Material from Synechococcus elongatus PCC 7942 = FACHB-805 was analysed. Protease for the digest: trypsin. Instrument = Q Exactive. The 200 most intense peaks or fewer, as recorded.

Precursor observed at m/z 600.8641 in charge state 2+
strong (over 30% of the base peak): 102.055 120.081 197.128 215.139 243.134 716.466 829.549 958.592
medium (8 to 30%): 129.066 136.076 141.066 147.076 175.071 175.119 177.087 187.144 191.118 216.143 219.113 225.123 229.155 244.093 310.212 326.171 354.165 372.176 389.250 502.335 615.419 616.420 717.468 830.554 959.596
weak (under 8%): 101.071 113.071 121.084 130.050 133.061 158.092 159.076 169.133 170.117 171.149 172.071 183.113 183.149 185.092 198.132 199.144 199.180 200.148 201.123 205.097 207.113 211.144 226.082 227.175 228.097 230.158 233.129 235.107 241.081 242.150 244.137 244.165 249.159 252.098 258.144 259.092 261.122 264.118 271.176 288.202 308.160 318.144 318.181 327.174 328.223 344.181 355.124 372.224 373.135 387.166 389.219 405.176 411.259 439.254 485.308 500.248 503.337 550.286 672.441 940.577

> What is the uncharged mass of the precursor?
It comes to 1199.714 Da, via (m/z − 1.00728) × 2.

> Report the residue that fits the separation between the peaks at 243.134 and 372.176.
The match is glutamate (E): gap 129.042, residue mass 129.043.

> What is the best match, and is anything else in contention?
ELEITLLTIR
Conf.: almost certain, 99%

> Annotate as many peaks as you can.
175.119 is y1; 288.202 is y2; 389.250 is y3; 502.335 is y4; 615.419 is y5; 716.466 is y6; 829.549 is y7; 958.592 is y8; 243.134 is b2; 372.176 is b3; 158.092 is y1-17; 271.176 is y2-17; 372.224 is y3-17; 485.308 is y4-17; 940.577 is y8-18; 225.123 is b2-18; 354.165 is b3-18; 102.055 is a1; 215.139 is a2; 344.181 is a3; 199.180 is internal LL-28; 227.175 is internal LL; 310.212 is internal ITL-18; 328.223 is internal ITL; 216.143 is a2 13C; 244.137 is b2 13C; 503.337 is y4 13C; 616.420 is y5 13C; 717.468 is y6 13C; 830.554 is y7 13C; 959.596 is y8 13C

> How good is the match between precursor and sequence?
Computed m/z 600.8635, giving +0.9 ppm error.

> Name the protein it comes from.
Formate-dependent phosphoribosylglycinamide formyltransferase (purT, Q31QP9), residues 197 to 206.

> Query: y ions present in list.
y1, y2, y3, y4, y5, y6, y7 and y8.